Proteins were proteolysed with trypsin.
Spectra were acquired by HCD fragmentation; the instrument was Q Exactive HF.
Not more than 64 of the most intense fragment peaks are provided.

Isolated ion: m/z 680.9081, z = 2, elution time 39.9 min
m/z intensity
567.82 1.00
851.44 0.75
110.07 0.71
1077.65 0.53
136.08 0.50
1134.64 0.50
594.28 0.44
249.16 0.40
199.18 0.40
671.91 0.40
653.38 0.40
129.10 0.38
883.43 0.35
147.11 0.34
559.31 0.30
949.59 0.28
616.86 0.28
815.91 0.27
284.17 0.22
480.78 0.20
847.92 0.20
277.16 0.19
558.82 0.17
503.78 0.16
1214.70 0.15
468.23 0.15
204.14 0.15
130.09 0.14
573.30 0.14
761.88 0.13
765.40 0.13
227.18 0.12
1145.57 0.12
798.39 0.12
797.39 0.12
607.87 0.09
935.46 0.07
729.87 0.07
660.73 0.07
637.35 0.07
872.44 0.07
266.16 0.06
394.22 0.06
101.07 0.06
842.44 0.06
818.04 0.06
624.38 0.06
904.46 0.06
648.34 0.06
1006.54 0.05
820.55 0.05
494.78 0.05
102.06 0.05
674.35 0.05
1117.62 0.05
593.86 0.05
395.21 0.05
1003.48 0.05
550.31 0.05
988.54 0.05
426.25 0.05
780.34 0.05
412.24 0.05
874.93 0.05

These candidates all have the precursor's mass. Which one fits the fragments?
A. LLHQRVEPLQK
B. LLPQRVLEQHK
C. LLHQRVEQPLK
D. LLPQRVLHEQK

Choose B, LLPQRVLEQHK. The counts of b and y ions that match are 6 for A, 11 for B, 6 for C and 7 for D.

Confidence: 0.99
What each peak is: 147.11 [y_1], 284.17 [y_2], 412.24 [y_3], 1134.64 [y_9], 567.82 [y_9(2+)], 624.38 [y_10(2+)], 227.18 [b_2], 820.55 [b_7], 949.59 [b_8], 1077.65 [b_9], 1214.70 [b_10], 129.10 [y_1-18], 130.09 [y_1-17], 266.16 [y_2-18], 394.22 [y_3-18], 395.21 [y_3-17], 1117.62 [y_9-17], 558.82 [y_9-18(2+)], 559.31 [y_9-17(2+)], 199.18 [a_2], 671.91 [precursor-18(2+)], 101.07 [imm Q], 102.06 [imm E], 110.07 [imm H]